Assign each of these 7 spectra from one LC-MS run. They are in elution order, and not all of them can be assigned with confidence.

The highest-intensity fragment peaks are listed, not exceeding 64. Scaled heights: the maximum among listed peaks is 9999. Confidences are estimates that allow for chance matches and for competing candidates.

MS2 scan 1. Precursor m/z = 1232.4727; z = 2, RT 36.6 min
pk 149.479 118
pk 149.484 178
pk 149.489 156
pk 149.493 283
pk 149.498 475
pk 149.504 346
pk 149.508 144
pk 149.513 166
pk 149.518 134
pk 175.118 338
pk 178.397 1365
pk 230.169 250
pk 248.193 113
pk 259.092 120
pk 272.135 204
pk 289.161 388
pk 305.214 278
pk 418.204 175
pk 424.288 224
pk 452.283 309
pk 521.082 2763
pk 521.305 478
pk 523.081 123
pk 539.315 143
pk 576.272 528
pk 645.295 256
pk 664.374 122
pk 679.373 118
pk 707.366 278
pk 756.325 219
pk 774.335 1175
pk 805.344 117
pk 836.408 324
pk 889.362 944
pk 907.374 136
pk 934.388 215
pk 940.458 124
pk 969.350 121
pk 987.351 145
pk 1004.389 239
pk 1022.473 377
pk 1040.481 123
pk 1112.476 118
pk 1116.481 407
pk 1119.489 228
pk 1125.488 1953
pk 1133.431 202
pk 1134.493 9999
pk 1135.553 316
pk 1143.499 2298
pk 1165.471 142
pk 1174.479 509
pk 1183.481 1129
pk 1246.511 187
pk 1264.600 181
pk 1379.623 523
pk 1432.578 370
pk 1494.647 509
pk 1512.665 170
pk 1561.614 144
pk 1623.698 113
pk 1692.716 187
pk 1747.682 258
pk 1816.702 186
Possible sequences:
  [+304.2071]-FS[+79.9663]GEEGEIEDDES[+79.9663]GTENR (0.98)
Mods: a TMTpro tag on the N-terminus, phosphorylation on S2 and phosphorylation on S13 | Elemental formula: C87[13C]7H145N23[15N]2O48P2 | Error: -0.7 ppm | Explained intensity: 31% | Backbone bonds with an ion: 7 of 17
Identified fragments: 175.118 y1+, 272.135 y2-NH3+, 289.161 y2+, 305.214 whole tag, 418.204 y3+, 424.288 a1+, 452.283 b1+, 521.305 b2-H3PO4+, 576.272 y5+, 645.295 y6-H3PO4+, 707.366 b4-H3PO4+, 774.335 y7-H3PO4+, 805.344 b4+, 836.408 b5-H3PO4+, 889.362 y8-H3PO4+, 934.388 b5+, 1004.389 y9-H3PO4+, 1022.473 b7-H3PO4+, 1133.431 y10-H3PO4+, 1135.553 b8-H3PO4+, 1183.481 precursor-H3PO4++, 1246.511 y11-H3PO4+, 1264.600 b9-H3PO4+, 1379.623 b10-H3PO4+, 1432.578 y13-H3PO4+, 1494.647 b11-H3PO4+, 1561.614 y14-H3PO4+, 1623.698 b12-H3PO4+, 1747.682 y16-H3PO4+

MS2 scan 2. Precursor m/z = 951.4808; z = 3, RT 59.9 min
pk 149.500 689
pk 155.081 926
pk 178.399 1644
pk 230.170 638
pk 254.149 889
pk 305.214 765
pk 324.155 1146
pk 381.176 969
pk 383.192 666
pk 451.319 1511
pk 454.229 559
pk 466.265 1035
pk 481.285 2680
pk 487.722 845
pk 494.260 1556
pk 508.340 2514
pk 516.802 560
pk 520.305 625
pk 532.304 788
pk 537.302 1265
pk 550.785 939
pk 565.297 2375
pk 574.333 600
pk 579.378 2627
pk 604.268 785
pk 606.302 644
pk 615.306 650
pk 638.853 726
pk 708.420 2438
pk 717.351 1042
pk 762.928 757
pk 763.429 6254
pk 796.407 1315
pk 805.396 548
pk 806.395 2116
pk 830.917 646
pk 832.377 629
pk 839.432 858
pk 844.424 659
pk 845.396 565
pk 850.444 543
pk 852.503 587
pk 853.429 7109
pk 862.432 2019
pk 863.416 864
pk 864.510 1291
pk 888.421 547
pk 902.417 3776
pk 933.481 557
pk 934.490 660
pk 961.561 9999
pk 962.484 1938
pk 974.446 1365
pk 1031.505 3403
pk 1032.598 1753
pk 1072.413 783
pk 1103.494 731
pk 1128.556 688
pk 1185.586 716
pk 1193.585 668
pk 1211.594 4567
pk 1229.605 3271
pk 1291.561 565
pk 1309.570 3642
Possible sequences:
  [+304.2071]-SQGGGDGVS[+79.9663]PTPPEGLAPGVEAGK[+304.2071] (0.98)
Mods: a TMTpro tag on the N-terminus, phosphorylation on S9 and a TMTpro tag on K24 | Elemental formula: C107[13C]14H197N28[15N]4O44P | Error: -1.6 ppm | Explained intensity: 58% | Backbone bonds with an ion: 12 of 23
Identified fragments: 155.081 int. PG, 254.149 int. PGV, 305.214 whole tag, 324.155 int. PPE, 381.176 int. PPEG, 383.192 int. PGVE, 451.319 y1+, 454.229 int. PGVEA, 481.285 y7++, 494.260 int. PPEGL, 508.340 y2+, 516.802 y8++, 520.305 b2+, 565.297 int. PPEGLA, 579.378 y3+, 708.420 y4+, 763.429 y13++, 806.395 b6+, 863.416 b7+, 864.510 y6+, 934.490 a8+, 961.561 y7+, 962.484 b8+, 1031.505 b9-H3PO4+, 1032.598 y8+, 1128.556 b10-H3PO4+, 1229.605 b11-H3PO4+, 1309.570 b11-H2O+

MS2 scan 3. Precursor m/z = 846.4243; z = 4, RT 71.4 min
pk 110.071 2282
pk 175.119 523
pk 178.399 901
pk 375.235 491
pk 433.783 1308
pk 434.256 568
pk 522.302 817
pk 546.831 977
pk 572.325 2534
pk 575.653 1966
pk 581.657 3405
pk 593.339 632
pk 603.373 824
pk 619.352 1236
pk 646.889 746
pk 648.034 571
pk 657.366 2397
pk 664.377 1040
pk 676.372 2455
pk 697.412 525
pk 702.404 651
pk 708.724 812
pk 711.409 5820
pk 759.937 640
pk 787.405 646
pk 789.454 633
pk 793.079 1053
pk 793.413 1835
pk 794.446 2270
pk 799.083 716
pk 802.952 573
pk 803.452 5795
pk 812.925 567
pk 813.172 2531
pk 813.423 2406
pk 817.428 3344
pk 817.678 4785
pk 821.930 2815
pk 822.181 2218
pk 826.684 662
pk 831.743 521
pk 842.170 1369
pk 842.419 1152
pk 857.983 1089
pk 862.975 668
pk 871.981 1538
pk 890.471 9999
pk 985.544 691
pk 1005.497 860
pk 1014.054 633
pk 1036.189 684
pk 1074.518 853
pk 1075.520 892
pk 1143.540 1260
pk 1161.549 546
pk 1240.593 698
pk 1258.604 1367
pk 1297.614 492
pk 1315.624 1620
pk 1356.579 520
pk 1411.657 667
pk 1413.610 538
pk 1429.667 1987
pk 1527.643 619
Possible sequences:
  [+304.2071]-EK[+304.2071]PELSEPSHLNGPSS[+79.9663]DPEAAFLSR (0.85)
  [+304.2071]-EK[+304.2071]PELSEPSHLNGPS[+79.9663]SDPEAAFLSR (0.10)
Localization is not certain.
Mods: a TMTpro tag on the N-terminus, a TMTpro tag on K2 and phosphorylation on S16 | Elemental formula: C132[13C]14H231N34[15N]4O51P | Error: -1.7 ppm | Explained intensity: 70% | Backbone bonds with an ion: 21 of 24
Identified fragments (best match): 110.071 immonium H, 175.119 y1+, 375.235 y3+, 433.783 b2++, 434.256 b1+, 522.302 y4+, 546.831 b4++, 581.657 b10+++, 593.339 y5+, 603.373 b5++, 619.352 b11+++, 646.889 b6++, 657.366 b12+++, 664.377 y6+, 676.372 b13+++, 702.404 b7-H2O++, 708.724 b14+++, 711.409 b7++, 759.937 b8++, 793.413 y7+, 794.446 b9-H2O++, 803.452 b9++, 821.930 precursor-H3PO4++++, 822.181 precursor-H3PO4++++ isotope, 831.743 b17+++, 842.170 precursor-NH3++++, 842.419 precursor-NH3++++ isotope, 862.975 b10-H2O++, 871.981 b10++, 890.471 y8+, 985.544 b12++, 1005.497 y9+, 1014.054 b13++, 1074.518 y10-H3PO4+, 1075.520 y10-H3PO4+ isotope, 1161.549 y11-H3PO4+, 1258.604 y12-H3PO4+, 1315.624 y13-H3PO4+, 1356.579 y12+, 1413.610 y13+, 1429.667 y14-H3PO4+, 1527.643 y14+

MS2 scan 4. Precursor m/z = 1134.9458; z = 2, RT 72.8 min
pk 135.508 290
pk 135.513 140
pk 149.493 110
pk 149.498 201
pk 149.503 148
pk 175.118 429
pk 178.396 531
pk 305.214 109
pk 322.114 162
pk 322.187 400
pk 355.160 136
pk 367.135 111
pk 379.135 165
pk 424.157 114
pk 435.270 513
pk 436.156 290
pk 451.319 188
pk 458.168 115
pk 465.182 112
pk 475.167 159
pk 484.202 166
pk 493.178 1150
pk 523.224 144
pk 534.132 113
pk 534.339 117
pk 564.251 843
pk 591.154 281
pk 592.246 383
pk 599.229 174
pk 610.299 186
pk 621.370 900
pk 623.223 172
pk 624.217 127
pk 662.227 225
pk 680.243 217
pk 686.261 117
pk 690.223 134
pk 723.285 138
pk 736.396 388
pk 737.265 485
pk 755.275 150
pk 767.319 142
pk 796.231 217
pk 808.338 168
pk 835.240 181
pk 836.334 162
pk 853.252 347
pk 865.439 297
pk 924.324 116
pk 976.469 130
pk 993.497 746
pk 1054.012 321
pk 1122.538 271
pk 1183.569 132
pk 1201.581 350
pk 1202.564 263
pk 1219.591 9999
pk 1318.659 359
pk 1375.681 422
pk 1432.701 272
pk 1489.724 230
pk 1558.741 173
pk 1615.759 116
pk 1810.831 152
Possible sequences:
  [+42.0106]-AMSS[+79.9663]GGS[+79.9663]GGGVPEQEDSVLFR (0.50)
  [+42.0106]-AMS[+79.9663]SGGS[+79.9663]GGGVPEQEDSVLFR (0.50)
Localization is not certain.
Identified fragments (best match): 175.118 y1+, 322.187 y2+, 355.160 int. PEQ, 435.270 y3+, 458.168 b5-H3PO4+, 484.202 int. PEQE, 534.339 y4+, 599.229 int. PEQED, 610.299 y10++, 621.370 y5+, 686.261 int. PEQEDS, 736.396 y6+, 796.231 b9-H3PO4+, 853.252 b10-H3PO4+, 865.439 y7+, 976.469 y8-NH3+, 993.497 y8+, 1122.538 y9+, 1201.581 y10-H2O+, 1202.564 y10-NH3+, 1219.591 y10+, 1318.659 y11+, 1375.681 y12+, 1432.701 y13+, 1489.724 y14+, 1558.741 y15-H3PO4+, 1615.759 y16-H3PO4+

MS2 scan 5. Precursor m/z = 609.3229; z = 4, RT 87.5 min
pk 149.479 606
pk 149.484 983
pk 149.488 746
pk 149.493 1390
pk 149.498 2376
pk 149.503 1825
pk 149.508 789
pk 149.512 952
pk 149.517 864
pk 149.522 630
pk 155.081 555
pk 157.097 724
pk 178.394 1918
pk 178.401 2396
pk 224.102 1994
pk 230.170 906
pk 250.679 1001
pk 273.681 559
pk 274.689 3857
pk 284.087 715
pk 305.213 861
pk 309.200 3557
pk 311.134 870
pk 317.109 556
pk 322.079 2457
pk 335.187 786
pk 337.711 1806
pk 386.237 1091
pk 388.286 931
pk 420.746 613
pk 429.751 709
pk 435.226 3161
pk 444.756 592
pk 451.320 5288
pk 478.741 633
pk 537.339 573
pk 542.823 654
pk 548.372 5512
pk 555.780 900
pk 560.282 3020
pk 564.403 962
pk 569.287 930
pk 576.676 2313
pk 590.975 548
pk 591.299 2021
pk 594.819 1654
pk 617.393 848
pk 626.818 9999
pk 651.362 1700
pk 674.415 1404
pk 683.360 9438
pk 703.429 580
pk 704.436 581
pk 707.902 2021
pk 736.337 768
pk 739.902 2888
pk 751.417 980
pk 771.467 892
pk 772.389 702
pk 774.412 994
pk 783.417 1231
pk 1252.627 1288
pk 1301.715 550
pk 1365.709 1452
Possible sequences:
  [+304.2071]-RPM[+15.9949]EFEAALLSPGS[+79.9663]PK[+304.2071] (0.99)
Mods: a TMTpro tag on the N-terminus, oxidation on M3, phosphorylation on S14 and a TMTpro tag on K16 | Elemental formula: C93[13C]14H175N22[15N]4O33PS | Error: +0.0 ppm | Explained intensity: 60% | Backbone bonds with an ion: 9 of 15
Identified fragments: 155.081 int. PG, 274.689 y2++, 305.213 whole tag, 309.200 y3-H3PO4++, 322.079 int. PGS[+79.9663], 337.711 y4-H3PO4++, 386.237 y5-H3PO4++, 429.751 y6-H3PO4++, 435.226 y5++, 451.320 y1+, 478.741 y6++, 548.372 y2+, 555.780 b6++, 591.299 b7++, 617.393 y3-H3PO4+, 626.818 b8++, 674.415 y4-H3PO4+, 683.360 b9++, 739.902 b10++, 771.467 y5-H3PO4+, 772.389 y4+, 774.412 b11-H2O++, 783.417 b11++, 1252.627 b8+, 1301.715 b9-CH4SO+, 1365.709 b9+

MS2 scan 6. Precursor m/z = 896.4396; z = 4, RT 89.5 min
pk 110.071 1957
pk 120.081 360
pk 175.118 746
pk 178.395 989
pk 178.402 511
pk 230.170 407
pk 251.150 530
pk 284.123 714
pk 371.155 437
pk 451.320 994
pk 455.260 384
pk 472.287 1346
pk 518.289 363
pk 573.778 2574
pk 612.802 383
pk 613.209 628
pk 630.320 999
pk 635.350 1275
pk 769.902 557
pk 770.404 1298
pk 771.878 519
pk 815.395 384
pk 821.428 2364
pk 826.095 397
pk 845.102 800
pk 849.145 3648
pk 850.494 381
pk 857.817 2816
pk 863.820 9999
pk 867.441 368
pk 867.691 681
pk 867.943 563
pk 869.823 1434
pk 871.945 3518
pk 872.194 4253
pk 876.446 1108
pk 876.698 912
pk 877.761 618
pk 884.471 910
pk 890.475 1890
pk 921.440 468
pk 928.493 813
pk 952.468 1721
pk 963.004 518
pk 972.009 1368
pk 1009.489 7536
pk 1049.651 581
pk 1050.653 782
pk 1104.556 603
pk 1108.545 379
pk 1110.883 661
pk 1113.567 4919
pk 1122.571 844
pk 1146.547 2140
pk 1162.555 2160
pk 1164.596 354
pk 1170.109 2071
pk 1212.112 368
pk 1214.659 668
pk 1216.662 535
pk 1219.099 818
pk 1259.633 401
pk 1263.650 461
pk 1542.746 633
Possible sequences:
  [+304.2071]-S[+79.9663]GSTESLNPRPQTTISPADLHGMWYPTVR (0.35)
  [+304.2071]-SGS[+79.9663]TESLNPRPQTTISPADLHGMWYPTVR (0.25)
  [+304.2071]-SGST[+79.9663]ESLNPRPQTTISPADLHGMWYPTVR (0.10)
  [+304.2071]-SGSTES[+79.9663]LNPRPQTTISPADLHGMWYPTVR (0.10)
Localization is not certain.
Identified fragments (best match): 110.071 immonium H, 175.118 y1+, 251.150 int. LH, 284.123 int. PAD, 371.155 int. SPAD, 455.260 y4-NH3+, 472.287 y4+, 518.289 b3-H3PO4+, 573.778 y9++, 630.320 y10++, 635.350 y5+, 771.878 y13++, 815.395 y14++, 821.428 y6+, 877.761 b22+++, 921.440 b23+++, 928.493 b15-H3PO4++, 952.468 y7+, 972.009 b16-H3PO4++, 1009.489 y8+, 1113.567 b19-H3PO4++, 1146.547 y9+, 1162.555 b19++, 1170.109 b20-H3PO4++, 1212.112 y21++, 1219.099 b20++, 1259.633 y10+, 1542.746 y13+

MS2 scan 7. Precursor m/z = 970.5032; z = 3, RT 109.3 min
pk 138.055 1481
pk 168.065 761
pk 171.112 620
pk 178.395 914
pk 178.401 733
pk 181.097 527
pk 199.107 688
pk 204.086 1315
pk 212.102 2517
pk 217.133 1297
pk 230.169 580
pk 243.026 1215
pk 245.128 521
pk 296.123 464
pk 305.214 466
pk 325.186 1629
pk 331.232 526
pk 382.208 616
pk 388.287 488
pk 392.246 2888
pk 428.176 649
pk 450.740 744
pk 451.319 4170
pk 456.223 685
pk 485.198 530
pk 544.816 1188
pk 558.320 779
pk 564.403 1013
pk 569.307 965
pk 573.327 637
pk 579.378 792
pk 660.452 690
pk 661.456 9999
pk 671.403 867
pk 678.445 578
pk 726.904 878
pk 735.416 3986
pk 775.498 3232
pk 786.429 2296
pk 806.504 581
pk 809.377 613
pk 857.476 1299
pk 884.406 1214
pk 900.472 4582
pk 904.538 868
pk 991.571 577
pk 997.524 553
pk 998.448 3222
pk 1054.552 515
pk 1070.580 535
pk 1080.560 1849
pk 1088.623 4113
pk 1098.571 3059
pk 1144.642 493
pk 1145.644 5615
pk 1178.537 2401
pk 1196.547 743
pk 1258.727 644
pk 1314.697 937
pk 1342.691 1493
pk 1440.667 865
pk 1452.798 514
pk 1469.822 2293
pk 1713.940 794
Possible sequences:
  [+304.2071]-SPS[+79.9663]LDNPTPFPNLGPSENPLK[+304.2071] (0.95)
Mods: a TMTpro tag on the N-terminus, phosphorylation on S3 and a TMTpro tag on K21 | Elemental formula: C115[13C]14H204N27[15N]4O42P | Error: +0.3 ppm | Explained intensity: 82% | Backbone bonds with an ion: 14 of 20
Identified fragments: 171.112 int. LG, 181.097 int. PT-H2O, 199.107 int. PT, 212.102 int. NP, 217.133 int. PF-CO, 245.128 int. PF, 305.214 whole tag, 325.186 int. PNL, 331.232 y3++, 382.208 int. PNLG, 392.246 b1+, 428.176 int. DNPT, 451.319 y1+, 456.223 int. PFPN, 544.816 y7++, 558.320 b3-H3PO4+, 564.403 y2+, 569.307 int. PFPNL, 573.327 y8++, 661.456 y3+, 671.403 b4-H3PO4+, 726.904 y11-NH3++, 735.416 y11++, 775.498 y4+, 786.429 b5-H3PO4+, 857.476 y13++, 884.406 b5+, 900.472 b6-H3PO4+, 904.538 y5+, 991.571 y6+, 997.524 b7-H3PO4+, 998.448 b6+, 1088.623 y7+, 1098.571 b8-H3PO4+, 1145.644 y8+, 1178.537 b8-H2O+, 1196.547 b8+, 1258.727 y9+, 1342.691 b10-H3PO4+, 1440.667 b10+, 1452.798 y11-NH3+, 1469.822 y11+, 1713.940 y13+

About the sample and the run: Organism(s): Homo sapiens. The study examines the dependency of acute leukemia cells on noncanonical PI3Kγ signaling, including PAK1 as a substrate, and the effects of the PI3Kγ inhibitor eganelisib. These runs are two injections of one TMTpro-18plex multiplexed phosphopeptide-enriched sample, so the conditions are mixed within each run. Sample conditions: extract: phosphopeptide enrichment (Fe-NTA). Proteolytic enzyme: trypsin. The instrument in this experiment was Orbitrap Fusion Lumos; ions were fragmented by HCD.